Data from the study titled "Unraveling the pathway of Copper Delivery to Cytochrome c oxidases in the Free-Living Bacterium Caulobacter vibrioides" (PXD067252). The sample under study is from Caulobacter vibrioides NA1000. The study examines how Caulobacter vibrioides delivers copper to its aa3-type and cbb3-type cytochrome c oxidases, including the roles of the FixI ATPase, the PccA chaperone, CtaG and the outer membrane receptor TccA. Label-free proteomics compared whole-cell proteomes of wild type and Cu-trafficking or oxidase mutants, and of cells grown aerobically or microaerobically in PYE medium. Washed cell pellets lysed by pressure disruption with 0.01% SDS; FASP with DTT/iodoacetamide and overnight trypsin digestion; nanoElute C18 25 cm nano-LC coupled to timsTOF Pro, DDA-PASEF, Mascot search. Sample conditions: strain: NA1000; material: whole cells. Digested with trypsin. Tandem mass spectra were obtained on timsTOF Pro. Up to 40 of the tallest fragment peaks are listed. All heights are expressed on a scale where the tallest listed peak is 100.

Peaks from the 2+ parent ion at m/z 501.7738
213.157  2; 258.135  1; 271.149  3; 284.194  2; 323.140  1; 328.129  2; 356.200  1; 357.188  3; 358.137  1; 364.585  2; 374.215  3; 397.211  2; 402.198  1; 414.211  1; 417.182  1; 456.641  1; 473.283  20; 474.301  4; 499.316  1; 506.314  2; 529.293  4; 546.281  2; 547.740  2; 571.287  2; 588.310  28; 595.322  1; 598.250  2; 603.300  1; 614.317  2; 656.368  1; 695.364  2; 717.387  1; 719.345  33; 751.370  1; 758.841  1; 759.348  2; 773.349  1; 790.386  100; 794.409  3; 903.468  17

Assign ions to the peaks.
y3 = 374.215; y4 = 473.283; y5 = 588.310; y6 = 719.345; y7 = 790.386; y8 = 903.468; b2 = 213.157; b3 = 284.194; y3-H2O = 356.200; y3-NH3 = 357.188; y5-NH3 = 571.287; y7-NH3 = 773.349; internal AMDV = 417.182

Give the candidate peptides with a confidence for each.
VLAMDVQAR (prob. 99%)

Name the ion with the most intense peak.
The peak at m/z 790.386 belongs to y7, i.e. the last 7 residues (AMDVQAR), charge 1+.

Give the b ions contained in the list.
b2 and b3.

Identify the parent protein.
DUF2490 domain-containing protein (CCNA_01347, A0A0H3C723), residues 61 to 69.

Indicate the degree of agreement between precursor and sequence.
The mass error is +0.2 ppm, as the calculated m/z is 501.7737.